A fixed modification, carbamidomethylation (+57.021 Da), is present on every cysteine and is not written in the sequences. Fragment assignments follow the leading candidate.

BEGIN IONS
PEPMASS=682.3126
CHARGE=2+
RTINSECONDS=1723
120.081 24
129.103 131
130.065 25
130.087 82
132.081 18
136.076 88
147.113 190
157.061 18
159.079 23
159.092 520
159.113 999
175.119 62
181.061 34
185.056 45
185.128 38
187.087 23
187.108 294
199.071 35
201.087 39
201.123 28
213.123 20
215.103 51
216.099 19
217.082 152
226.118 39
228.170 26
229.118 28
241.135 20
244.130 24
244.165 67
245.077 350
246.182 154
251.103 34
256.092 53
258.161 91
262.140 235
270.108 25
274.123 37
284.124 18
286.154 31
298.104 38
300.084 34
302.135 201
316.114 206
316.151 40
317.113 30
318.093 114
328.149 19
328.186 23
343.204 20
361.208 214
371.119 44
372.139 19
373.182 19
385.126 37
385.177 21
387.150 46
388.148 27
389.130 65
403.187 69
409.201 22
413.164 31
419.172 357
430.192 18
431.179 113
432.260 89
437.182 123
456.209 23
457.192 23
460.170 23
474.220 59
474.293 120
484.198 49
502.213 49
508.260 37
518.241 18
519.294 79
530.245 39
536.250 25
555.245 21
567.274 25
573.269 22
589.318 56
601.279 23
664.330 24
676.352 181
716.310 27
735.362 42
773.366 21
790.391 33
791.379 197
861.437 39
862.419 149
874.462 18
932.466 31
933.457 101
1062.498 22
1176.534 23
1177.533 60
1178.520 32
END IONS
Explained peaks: 129.103 -> y1-H2O | 130.087 -> y1-NH3 | 147.113 -> y1 | 159.113 -> a2 | 187.108 -> b2 | 201.087 -> internal EA | 201.123 -> internal DI-CO | 215.103 -> internal VD | 217.082 -> internal DE-CO | 229.118 -> internal DI | 244.130 -> y2-H2O | 245.077 -> internal DE | 262.140 -> y2 | 284.124 -> b3-H2O | 298.104 -> internal DEA-H2O | 300.084 -> internal N(deam)SD-H2O | 302.135 -> b3 | 316.114 -> internal DEA | 316.151 -> internal SDI | 318.093 -> internal N(deam)SD | 328.186 -> internal DIV | 361.208 -> y3 | 387.150 -> internal DEAA | 389.130 -> internal AN(deam)SD | 413.164 -> b4-H2O | 431.179 -> b4 | 474.220 -> a5 | 474.293 -> y4 | 502.213 -> b5 | 555.245 -> b6-H2O | 589.318 -> y5 | 676.352 -> y6 | 773.366 -> y7-H2O | 791.379 -> y7 | 862.419 -> y8 | 933.457 -> y9 | 1062.498 -> y10 | 1177.533 -> y11
Peptide: SVDEAAN(deam)SDIVDK
Confidence: firm
Matched intensity: 60% | From protein: ATP synthase subunit b (atpF, B4F0E3) | Residues: 139-151 | Precursor neutral mass: 1362.611 Da | Residues the ladder does not order: S1-V2

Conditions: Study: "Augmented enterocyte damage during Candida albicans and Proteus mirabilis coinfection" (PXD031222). Organisms in this study: Candida albicans and Proteus mirabilis HI4320. Sample conditions: strain: HI4320; medium: KBM cell culture medium; treatment: none (unconditioned medium); time: 5 h. Digestion enzyme: trypsin. Acquisition was done on Q Exactive HF.